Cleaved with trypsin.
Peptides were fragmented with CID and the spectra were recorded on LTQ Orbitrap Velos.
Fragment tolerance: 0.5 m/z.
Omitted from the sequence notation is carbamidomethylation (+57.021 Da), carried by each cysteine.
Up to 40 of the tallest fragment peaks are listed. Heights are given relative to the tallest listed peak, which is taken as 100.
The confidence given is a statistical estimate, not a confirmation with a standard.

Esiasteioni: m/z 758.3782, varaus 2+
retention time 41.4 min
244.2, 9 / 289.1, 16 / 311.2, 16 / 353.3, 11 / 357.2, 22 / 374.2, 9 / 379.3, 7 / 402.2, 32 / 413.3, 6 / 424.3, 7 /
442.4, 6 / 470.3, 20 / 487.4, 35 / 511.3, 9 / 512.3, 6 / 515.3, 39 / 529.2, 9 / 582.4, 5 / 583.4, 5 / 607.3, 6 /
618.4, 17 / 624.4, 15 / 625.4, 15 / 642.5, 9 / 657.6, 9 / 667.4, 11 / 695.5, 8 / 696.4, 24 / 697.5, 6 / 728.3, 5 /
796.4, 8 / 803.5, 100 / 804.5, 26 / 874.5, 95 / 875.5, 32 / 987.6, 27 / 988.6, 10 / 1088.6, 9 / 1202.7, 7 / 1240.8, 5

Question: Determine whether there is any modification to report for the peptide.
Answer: No modification to report.

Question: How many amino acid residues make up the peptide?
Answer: 14 amino acid residues.

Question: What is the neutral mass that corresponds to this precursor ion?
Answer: By the relation M = (m/z − 1.00728) × 2, M is 1514.742 Da.

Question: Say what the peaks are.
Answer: 618.4 y5; 803.5 y7 +GQ; 402.2 y7(2+); 874.5 y8 +A; 987.6 y9 +L; 1088.6 y10 +T; 1202.7 y11 +N; 529.2 b5; 642.5 b6 +L; 1240.8 b12; 357.2 y3-H2O; 487.4 y4-NH3; 728.3 y6-H2O; 657.6 y12-H2O(2+); 511.3 b5-H2O; 624.4 b6-H2O; 695.5 b7-H2O; 696.4 b7-NH3; 697.5 b7-NH3 M+1; 804.5 y7 M+1; 875.5 y8 M+1; 988.6 y9 M+1

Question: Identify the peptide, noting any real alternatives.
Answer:
- IAENTLAGQNEVEK: fairly high, 90%

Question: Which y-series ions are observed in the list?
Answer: y5, y7, y8, y9, y10 and y11.

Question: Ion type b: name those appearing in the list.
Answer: b5, b6 and b12.

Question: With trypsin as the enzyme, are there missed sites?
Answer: None present.